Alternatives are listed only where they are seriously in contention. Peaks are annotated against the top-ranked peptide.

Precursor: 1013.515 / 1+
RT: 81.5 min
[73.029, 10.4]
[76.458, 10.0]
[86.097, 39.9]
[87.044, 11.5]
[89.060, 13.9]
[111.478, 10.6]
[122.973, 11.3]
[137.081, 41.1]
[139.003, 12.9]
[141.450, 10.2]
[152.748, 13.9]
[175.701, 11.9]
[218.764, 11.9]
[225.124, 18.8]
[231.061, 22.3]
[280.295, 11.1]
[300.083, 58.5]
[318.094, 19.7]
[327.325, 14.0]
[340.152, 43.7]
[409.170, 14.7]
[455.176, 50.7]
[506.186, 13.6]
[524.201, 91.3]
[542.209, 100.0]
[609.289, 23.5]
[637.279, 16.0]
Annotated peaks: 86.097 = immonium L/I | 225.124 = b2 | 231.061 = int(DD) | 300.083 = int(DDS-H2O) | 318.094 = int(DDS) | 340.152 = b3 | 455.176 = b4 | 524.201 = b5-H2O | 542.209 = b5 | 637.279 = b6-H2O
Best candidate: [-17.0265]-QLDDSILNI
Confidence: high
Mods: cyclisation to pyroglutamate on the N-terminus; Elemental formula: C44H72N10O17; Explained intensity: 65%; Bonds covered: 4 of 8; Source protein: Cytokine receptor-like factor 3 (CRLF3, Q8IUI8); Taxon: Homo sapiens; Observed mass: 1012.508 Da

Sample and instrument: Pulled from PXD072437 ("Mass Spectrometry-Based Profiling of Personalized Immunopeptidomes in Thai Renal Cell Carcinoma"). The sample under study is from Homo sapiens. The peptides under study were measured in the absence of a protease digestion step. For these measurements the instrument was Q Exactive HF.